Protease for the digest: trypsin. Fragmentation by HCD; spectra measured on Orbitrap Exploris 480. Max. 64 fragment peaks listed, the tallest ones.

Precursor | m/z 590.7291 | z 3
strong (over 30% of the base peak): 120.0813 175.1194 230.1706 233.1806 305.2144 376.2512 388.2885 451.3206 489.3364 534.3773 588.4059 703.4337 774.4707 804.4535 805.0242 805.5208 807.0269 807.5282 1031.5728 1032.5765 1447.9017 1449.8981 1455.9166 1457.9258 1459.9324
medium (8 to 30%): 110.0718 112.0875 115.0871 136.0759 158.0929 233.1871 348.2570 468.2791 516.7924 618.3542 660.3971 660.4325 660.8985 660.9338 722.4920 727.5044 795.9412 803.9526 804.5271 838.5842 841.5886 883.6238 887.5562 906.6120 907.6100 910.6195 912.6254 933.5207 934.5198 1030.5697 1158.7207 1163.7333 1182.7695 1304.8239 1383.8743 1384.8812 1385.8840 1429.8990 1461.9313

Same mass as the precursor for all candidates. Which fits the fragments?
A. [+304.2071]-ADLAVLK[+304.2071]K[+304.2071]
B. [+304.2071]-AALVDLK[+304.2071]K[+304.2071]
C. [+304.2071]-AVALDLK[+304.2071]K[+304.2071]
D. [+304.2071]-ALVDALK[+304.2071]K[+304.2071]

D: [+304.2071]-ALVDALK[+304.2071]K[+304.2071].

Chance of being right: 0.99
Marked peaks:
- b4, 703.4337
- y1, 451.3206
- intact tag, 305.2144
- b1, 376.2512
- b2, 489.3364
- y4++, 534.3773
- b5, 774.4707
- b3, 588.4059
- b6, 887.5562
- a1, 348.2570
- y2, 883.6238
- y5, 1182.7695
- b7++, 660.4325